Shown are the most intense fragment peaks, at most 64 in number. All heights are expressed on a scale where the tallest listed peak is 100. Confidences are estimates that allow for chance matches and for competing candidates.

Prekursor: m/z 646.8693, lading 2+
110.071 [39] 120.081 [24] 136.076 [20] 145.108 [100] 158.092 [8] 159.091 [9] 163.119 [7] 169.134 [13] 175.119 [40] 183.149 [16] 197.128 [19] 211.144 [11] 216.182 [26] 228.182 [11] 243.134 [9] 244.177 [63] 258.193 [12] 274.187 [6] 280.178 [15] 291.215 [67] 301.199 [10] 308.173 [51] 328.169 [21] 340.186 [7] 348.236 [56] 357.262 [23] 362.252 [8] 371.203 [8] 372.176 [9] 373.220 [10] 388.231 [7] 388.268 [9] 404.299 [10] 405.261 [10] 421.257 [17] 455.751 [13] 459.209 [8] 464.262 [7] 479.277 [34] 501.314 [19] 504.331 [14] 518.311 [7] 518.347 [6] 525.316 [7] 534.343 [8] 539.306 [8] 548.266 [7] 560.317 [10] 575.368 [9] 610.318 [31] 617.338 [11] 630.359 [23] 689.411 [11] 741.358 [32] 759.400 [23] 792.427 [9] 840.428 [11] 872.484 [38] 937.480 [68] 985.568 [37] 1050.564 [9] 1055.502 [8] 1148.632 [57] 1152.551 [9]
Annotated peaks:
y1	175.119
y2	274.187
y3	388.231
y4	501.314
y5	630.359
y6	759.400
y7	872.484
y8	985.568
b1	308.173
b2	421.257
b3	534.343
b5	792.427
y1-NH3	158.092
y3-NH3	371.203
a1	280.178
int(IEE)	372.176
Imm-Y	136.076
tag ion	145.108
Proposed sequence: [+144.1021]-YIIEELNVR, secure
Explained intensity: 34%
Cleavages seen: 8 of 8
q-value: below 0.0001
Source protein: Isoleucine--tRNA ligase, cytoplasmic (Iars1, Q8BU30)
Position in protein: 869-877
Taxon: Mus musculus
Observed mass: 1291.724 Da
Order not fixed by the main ion series: none

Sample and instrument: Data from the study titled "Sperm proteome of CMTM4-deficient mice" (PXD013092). The sample was obtained from Mus musculus. Conditions of this sample: material: sperm; itraq mix: Cmtm4 knockout and wild type. Enzyme: trypsin. Spectra were acquired on Q Exactive.